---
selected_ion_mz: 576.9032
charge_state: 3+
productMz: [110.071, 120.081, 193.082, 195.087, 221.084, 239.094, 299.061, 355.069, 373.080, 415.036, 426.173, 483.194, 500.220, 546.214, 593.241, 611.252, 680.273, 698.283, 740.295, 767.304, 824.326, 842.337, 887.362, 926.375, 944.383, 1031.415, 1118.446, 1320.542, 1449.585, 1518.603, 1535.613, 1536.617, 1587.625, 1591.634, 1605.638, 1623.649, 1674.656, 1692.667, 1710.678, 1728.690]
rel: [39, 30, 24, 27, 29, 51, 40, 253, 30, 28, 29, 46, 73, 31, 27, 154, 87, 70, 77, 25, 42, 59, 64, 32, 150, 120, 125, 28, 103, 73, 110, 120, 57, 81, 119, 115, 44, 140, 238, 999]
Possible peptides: {"SWPDC(+57.02)TSAWM(+15.99)C(+57.02)VGR": "low, 60%"}
Precursor neutral mass: 1727.688 Da
Ion assignments: 483.194 y8-NH3^2, 1623.649 y13-H2O, 1728.690 precursor

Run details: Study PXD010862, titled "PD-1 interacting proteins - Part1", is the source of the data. Organism: Mus musculus. Conditions of this sample: material: CD4+ effector T cells; extract: Strep-Tactin affinity purification of PD-1 complexes. Proteins were cut into peptides with trypsin. Instrument | Orbitrap Fusion Lumos. The peak lists were processed by MaxQuant, which moves fragments of known charge to their 1+ m/z.